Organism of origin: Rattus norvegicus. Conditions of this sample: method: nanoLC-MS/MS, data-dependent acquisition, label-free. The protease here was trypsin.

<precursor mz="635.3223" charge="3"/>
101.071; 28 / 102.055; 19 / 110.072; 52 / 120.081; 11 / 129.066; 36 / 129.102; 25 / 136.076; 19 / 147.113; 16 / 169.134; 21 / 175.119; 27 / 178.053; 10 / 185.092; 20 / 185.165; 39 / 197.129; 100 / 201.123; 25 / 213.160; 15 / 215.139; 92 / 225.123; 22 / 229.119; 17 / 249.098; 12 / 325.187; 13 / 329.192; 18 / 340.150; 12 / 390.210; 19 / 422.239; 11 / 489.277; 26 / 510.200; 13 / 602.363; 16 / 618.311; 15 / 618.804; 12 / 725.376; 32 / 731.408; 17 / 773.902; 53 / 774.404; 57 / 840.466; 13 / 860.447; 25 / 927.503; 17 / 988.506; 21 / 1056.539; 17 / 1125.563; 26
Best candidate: EIDPPVQHQEEIVQSR (confidence 99%)
Modifications: none
Chemical formula: C81H130N24O29
Monoisotopic mass: 1902.9436 Da
Precursor error: +0.8 ppm
Cleavages seen: 10 of 15
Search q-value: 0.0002
Protein match: Extracellular matrix protein 1 (Ecm1, Q62894)
Precursor neutral mass: 1902.945 Da
Matched peaks: 101.071 (immonium Q) | 102.055 (a1) | 110.072 (immonium H) | 169.134 (int PV-CO) | 175.119 (y1) | 185.165 (int IV-CO) | 197.129 (int PV) | 201.123 (int ID-CO) | 213.160 (int IV) | 215.139 (a2) | 225.123 (b2-H2O) | 229.119 (int ID) | 325.187 (int PVQ) | 340.150 (b3-H2O) | 390.210 (y3) | 422.239 (int PPVQ) | 489.277 (y4) | 602.363 (y5) | 618.311 (y10-H2O 2+) | 618.804 (y10-NH3 2+) | 725.376 (y12 2+) | 731.408 (y6) | 773.902 (y13 2+) | 774.404 (y13 2+ isotope) | 860.447 (y7) | 988.506 (y8) | 1125.563 (y9)